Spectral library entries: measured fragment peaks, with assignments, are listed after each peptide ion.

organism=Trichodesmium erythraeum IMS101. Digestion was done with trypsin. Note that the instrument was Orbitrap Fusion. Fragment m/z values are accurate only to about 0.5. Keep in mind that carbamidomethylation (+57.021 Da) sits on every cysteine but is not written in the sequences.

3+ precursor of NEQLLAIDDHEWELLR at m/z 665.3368
136.08 <281>
157.12 <328> y1-18
159.06 <327> imm W
169.11 <288>
173.10 <342>
175.13 <668> y1
186.08 <268>
187.11 <254>
197.09 <456>
199.12 <640>
201.08 <311>
216.05 <318> a2
226.10 <414> b2-18
227.05 <433>
228.15 <429>
229.12 <320>
233.11 <272>
240.17 <357>
243.14 <257> b4^2
244.13 <604> b2
253.07 <266>
325.20 <350>
354.17 <299> b3-18
355.11 <377>
356.14 <353>
372.16 <562> b3
380.16 <614>
380.60 <296>
409.23 <269>
414.22 <253>
417.14 <290>
439.13 <336>
442.14 <340>
443.12 <261>
495.24 <267>
507.16 <292> b9^2
513.20 <259> y4-17
524.25 <257>
530.32 <376> y4
545.20 <404>
549.78 <334>
558.12 <257>
559.36 <255>
565.24 <509>
566.36 <365>
574.36 <259>
599.32 <382>
606.29 <272>
607.23 <515> y9^2
610.21 <350>
630.30 <273>
634.14 <363>
646.28 <345>
650.29 <300>
656.35 <256>
658.35 <466>
659.35 <319>
677.31 <410>
680.33 <521>
681.22 <401>
698.76 <303> y11^2
699.35 <813>
712.79 <429>
716.37 <854> y5
717.34 <549>
718.34 <377>
731.30 <265>
745.51 <292>
748.32 <280>
750.88 <275>
755.34 <348> y12^2
755.79 <680>
759.42 <373>
771.41 <257>
775.38 <344>
781.43 <282>
787.44 <577>
793.38 <1000>
794.29 <893>
795.24 <362>
811.74 <261> y13^2
812.48 <259>
813.47 <348>
830.42 <373>
845.42 <592> y6
846.37 <501>
868.35 <250>
892.47 <471>
893.46 <269>
900.41 <390>
982.46 <589> y7
983.47 <399> y7 M+1
989.40 <832>
990.45 <471>
991.42 <304>
1097.57 <295> y8
1212.55 <842> y9
1213.52 <622> y9 M+1
1214.52 <278>
1326.59 <342>
Chance of being right: 99%

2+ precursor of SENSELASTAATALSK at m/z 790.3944
136.01 <170>
147.02 <201> y1
173.07 <158>
184.04 <117>
189.14 <179> a2
200.01 <111>
201.02 <206>
202.10 <171>
216.06 <150>
217.06 <393> b2
223.15 <122>
234.20 <117> y2
288.13 <138>
313.15 <160> b3-18
331.02 <386> b3
338.15 <151>
347.27 <136> y3
357.21 <125>
401.13 <116> b4-17 or y4-17
407.10 <114>
418.25 <126> y4 or b4
425.07 <133>
426.23 <113>
433.19 <224>
439.15 <138>
440.19 <118>
453.13 <118>
467.22 <134>
485.30 <141>
496.23 <180>
502.27 <132> y5-17
503.22 <150>
510.08 <120>
512.15 <129>
519.32 <220> y5
520.30 <138>
523.28 <154>
529.25 <127> b5-18
538.17 <150>
554.18 <118>
556.26 <142>
561.17 <162>
574.33 <239>
588.42 <128>
590.44 <168> y6
591.36 <145>
596.19 <149>
600.39 <165>
608.35 <269>
610.97 <113>
615.14 <148>
616.28 <213>
636.36 <133>
638.06 <174>
641.38 <129>
651.34 <183>
674.35 <116>
701.27 <163>
702.37 <277>
703.21 <313> a7
704.46 <294>
707.01 <274>
718.27 <260>
743.52 <179>
744.93 <179>
751.52 <378>
762.51 <118> y8
763.22 <304>
772.36 <171>
786.41 <161>
800.15 <250>
802.31 <122>
806.37 <119>
820.22 <205>
834.14 <205>
837.26 <168>
846.34 <152>
849.41 <1000> y9
850.37 <476> y9 M+1
851.40 <120>
862.36 <125>
877.93 <375>
882.48 <152>
885.48 <113>
888.49 <113>
895.36 <167>
901.03 <120>
920.55 <239> y10
921.46 <281>
922.49 <128>
980.50 <115>
1007.39 <112>
1013.53 <139>
1033.48 <265> y11
1034.65 <182> y11 M+1
1065.41 <117>
1085.59 <756>
1086.58 <189>
1100.45 <127>
1163.58 <165>
Chance of being right: 99%